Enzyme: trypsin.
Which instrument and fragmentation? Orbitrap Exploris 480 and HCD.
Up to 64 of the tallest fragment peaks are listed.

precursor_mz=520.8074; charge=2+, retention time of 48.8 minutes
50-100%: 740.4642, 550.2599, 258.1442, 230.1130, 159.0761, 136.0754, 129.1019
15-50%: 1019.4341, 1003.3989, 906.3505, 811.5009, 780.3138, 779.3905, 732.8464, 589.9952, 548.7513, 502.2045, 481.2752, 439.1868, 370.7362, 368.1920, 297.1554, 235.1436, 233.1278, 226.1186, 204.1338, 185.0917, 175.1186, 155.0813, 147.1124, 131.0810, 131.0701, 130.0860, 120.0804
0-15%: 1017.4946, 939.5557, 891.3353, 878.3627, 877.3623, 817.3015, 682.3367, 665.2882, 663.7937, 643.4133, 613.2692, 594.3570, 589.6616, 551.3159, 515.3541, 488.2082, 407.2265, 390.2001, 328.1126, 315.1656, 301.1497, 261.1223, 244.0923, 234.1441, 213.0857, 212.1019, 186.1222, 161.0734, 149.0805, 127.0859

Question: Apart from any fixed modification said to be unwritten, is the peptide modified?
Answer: No, none to report.

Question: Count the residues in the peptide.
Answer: Number of residues: 11.

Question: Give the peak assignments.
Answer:
ion	m/z
y1 +K	147.1124
y5	515.3541
y6 +Q	643.4133
y7 +P	740.4642
y7^2	370.7362
y8 +A	811.5009
y10 +GA	939.5557
b2 +TG	159.0761
b3 +A	230.1130
b4 +A	301.1497
y1-H2O	129.1019
y1-NH3	130.0860
b3-H2O	212.1019
a2	131.0810
internal APQ	297.1554
internal AAPQ	368.1920
internal PQAAL	481.2752
internal PQAALL	594.3570

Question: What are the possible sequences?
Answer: TGAAPQAALLK, 0.99

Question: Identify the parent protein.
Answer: ZZ-type domain-containing protein (AXG93_4368s2420, A0A176VZR7), residues 1032 to 1042 (shared; other genes: 1).

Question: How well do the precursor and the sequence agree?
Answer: Theoretical m/z = 520.8086, thus error = -2.3 ppm.

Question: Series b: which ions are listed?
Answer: b2, b3 and b4.